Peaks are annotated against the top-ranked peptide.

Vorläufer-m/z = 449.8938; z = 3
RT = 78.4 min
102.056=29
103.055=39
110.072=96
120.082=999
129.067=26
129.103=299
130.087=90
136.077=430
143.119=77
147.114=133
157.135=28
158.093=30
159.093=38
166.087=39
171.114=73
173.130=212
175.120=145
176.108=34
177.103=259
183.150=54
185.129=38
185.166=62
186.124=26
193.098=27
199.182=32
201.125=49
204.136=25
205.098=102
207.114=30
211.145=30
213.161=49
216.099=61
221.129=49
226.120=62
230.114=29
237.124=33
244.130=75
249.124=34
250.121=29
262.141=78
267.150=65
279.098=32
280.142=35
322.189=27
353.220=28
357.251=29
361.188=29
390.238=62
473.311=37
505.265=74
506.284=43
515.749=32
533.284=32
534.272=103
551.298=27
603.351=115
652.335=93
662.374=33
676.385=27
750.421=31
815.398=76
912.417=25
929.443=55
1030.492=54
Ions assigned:
147.114: y1
262.141: y2
390.238: y3
505.265: y4
652.335: y5
815.398: y6
929.443: y7
1030.492: y8
515.749: y8²⁺
171.114: b2
129.103: y1-H2O
130.087: y1-NH3
244.130: y2-H2O
912.417: y7-NH3
143.119: a2
177.103: int GF-CO
205.098: int GF
216.099: int TN
221.129: int FT-CO
249.124: int FT
120.082: Imm-F
136.077: Imm-Y
Putative peptide: LGFTNYFDKDK, probability 99%
Elemental formula: C63H90N14O19
Monoisotopic mass: 1346.6507 Da
Matched intensity: 62%
Bonds covered: 9 of 10
Organism: Candida albicans
Residues whose order the peaks leave open: L1-G2

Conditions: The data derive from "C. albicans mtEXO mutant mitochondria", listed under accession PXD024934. The sample was sourced from Candida albicans. Conditions of this sample: material: isolated mitochondria; extract: FASP trypsin digest. The proteins were cleaved with trypsin. The instrument was LTQ Orbitrap Elite, and the fragmentation method was HCD.